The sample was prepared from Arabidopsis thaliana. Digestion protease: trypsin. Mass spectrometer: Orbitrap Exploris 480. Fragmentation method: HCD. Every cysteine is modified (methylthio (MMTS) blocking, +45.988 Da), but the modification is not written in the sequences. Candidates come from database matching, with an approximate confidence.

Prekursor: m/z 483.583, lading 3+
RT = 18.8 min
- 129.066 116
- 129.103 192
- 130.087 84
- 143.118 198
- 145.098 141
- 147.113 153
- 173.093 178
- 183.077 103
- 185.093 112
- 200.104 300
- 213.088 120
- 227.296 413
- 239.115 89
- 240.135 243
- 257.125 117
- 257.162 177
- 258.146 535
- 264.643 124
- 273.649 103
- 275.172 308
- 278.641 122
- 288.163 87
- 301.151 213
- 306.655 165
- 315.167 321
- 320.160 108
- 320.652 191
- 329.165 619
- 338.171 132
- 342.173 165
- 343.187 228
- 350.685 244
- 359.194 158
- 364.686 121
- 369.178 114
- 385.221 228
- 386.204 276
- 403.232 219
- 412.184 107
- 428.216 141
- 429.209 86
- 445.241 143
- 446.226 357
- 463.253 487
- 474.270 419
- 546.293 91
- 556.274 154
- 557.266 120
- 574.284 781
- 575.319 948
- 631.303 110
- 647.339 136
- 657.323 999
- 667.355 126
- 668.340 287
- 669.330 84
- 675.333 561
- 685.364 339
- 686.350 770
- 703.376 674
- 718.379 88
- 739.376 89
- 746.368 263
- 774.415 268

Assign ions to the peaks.
147.113 [y1+]; 275.172 [y2+]; 403.232 [y3+]; 474.270 [y4+]; 575.319 [y5+]; 288.163 [y5++]; 703.376 [y6+]; 774.415 [y7+]; 258.146 [b2+]; 359.194 [b3+]; 446.226 [b4+]; 574.284 [b5+]; 675.333 [b6+]; 338.171 [b6++]; 746.368 [b7+]; 129.103 [y1-H2O+]; 130.087 [y1-NH3+]; 257.162 [y2-H2O+]; 385.221 [y3-H2O+]; 386.204 [y3-NH3+]; 685.364 [y6-H2O+]; 686.350 [y6-NH3+]; 343.187 [y6-H2O++]; 240.135 [b2-H2O+]; 428.216 [b4-H2O+]; 556.274 [b5-H2O+]; 278.641 [b5-H2O++]; 657.323 [b6-H2O+]; 329.165 [b6-H2O++]; 364.686 [b7-H2O++]; 429.209 [b8-NH3++]; 546.293 [a5+]; 647.339 [a6+]; 718.379 [a7+]; 145.098 [int(TA-CO)]; 173.093 [int(TA)]; 200.104 [int(AQ)]; 257.125 [int(QQ)]; 301.151 [int(QTA)]; 445.241 [int(KTSQ)]

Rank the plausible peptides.
  EKTSQTAQTAQQK, 0.99

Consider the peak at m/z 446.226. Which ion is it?
The identity of the m/z 446.226 peak is b4+: the first 4 residues (EKTS), charge 1+.

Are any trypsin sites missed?
Number missed: 1, directly after K2.

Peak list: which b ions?
b2, b3, b4, b5, b6 and b7.